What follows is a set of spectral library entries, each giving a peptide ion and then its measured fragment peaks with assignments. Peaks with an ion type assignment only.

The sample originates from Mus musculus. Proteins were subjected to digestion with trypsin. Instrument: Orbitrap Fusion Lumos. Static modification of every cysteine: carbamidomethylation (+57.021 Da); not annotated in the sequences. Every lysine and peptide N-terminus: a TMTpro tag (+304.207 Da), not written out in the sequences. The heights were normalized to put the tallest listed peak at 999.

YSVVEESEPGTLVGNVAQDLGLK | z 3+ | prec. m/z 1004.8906
102.055 <215> Imm-E
155.082 <208> internal PG
172.073 <108> internal GN
199.073 <84> internal ES-H2O
200.105 <57> internal AQ
215.140 <66> internal TL
217.083 <58> internal ES
229.119 <62> internal VE
238.120 <599> internal PGT-H2O
244.093 <73> internal QD
256.130 <420> internal PGT
259.094 <58> internal EE
271.141 <180> internal VGN
305.217 <157> tag ion
315.131 <100> internal AQD
369.215 <267> internal PGTL
440.288 <166> a1
451.322 <904> y1
468.281 <521> b1
525.306 <62> internal PGTLVG
555.311 <299> b2
564.405 <300> y2
621.429 <914> y3
626.386 <133> a3
636.370 <125> b3-H2O
654.382 <880> b3
734.515 <469> y4
753.450 <999> b4
849.543 <342> y5
882.494 <621> b5
960.573 <92> y6-NH3
977.593 <203> y6
1011.533 <515> b6
1048.641 <406> y7
1080.557 <150> b7-H2O
1098.564 <406> b7
1147.704 <53> y8
1209.597 <409> b8-H2O
1227.611 <990> b8
1318.768 <140> y10
1417.842 <53> y11
How sure: 99%

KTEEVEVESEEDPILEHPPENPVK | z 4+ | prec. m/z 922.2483
110.072 <757> Imm-H
183.150 <129> internal PI-CO
211.145 <134> internal PI
217.083 <61> internal ES
235.121 <66> internal HP
305.216 <99> tag ion
324.230 <111> y3(2+)
341.147 <67> internal PEN
369.264 <69> b1(2+)
438.201 <137> internal PPEN
451.320 <313> y1
453.272 <76> internal PILE
484.310 <119> b3(2+)
494.297 <73> y6(2+)
542.823 <999> y7(2+)
548.832 <275> b4(2+)
590.336 <115> internal PILEH
598.365 <202> b5(2+)
602.355 <74> y8-H2O(2+)
611.350 <91> y8(2+)
634.327 <73> internal PPENPV
647.444 <578> y3
662.887 <628> b6(2+)
712.425 <308> b7(2+)
761.486 <162> y4
776.944 <315> b8(2+)
777.442 <334> b8(2+)+i
820.459 <95> b9(2+)
820.967 <127> b9(2+)+i
837.481 <113> y12(2+)
875.981 <97> b10-H2O(2+)
884.984 <86> b10(2+)
885.487 <111> b10(2+)+i
890.524 <72> y5
949.512 <94> b11(2+)
950.005 <142> b11(2+)+i
987.585 <264> y6
998.017 <95> b12-H2O(2+)
998.516 <172> b12-H2O(2+)+i
1007.019 <589> b12(2+)
1007.516 <846> b12(2+)+i
1084.638 <703> y7
1096.654 <62> b4
1112.095 <73> b14(2+)
How sure: 99%